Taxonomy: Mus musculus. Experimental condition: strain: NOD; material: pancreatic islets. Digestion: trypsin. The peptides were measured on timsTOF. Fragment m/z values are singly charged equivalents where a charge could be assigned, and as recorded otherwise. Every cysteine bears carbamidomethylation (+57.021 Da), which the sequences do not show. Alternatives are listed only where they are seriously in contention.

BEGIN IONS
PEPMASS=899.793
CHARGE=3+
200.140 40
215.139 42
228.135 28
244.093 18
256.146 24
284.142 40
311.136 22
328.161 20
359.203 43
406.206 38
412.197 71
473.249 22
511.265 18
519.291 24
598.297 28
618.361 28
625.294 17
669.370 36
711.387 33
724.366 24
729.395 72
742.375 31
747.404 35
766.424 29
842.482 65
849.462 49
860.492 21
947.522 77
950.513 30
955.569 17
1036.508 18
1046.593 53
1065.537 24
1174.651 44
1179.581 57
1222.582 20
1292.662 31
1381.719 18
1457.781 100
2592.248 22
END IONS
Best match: VVGGQEATPNTWPWQVSLQ(+0.98)VLSSGR
Estimated probability: 0.90
Other possibilities: none found
From protein: Chymotrypsin-like elastase family member 2A (Cela2a, P05208)
Protein positions: 31-55
Protein's organism: Mus musculus
Neutral mass: 2696.357 Da
Residues the ladder does not order: V1-T8, P9-W12, P13-W14, S22-R25
Ions assigned: 406.206 y4 | 519.291 y5 | 618.361 y6 | 747.404 y7 | 860.492 y8 | 947.522 y9 | 1046.593 y10 | 1174.651 y11 | 1457.781 y13 | 729.395 y13²⁺ | 742.375 b8 | 842.482 y8-H2O | 724.366 b8-H2O | 1036.508 b11-H2O | 1222.582 b12-H2O | 200.140 int(QV-CO) | 228.135 int(QV) | 256.146 int(WP-CO) | 284.142 int(WP) | 412.197 int(PWQ) | 511.265 int(PWQV) | 711.387 int(PWQVSL)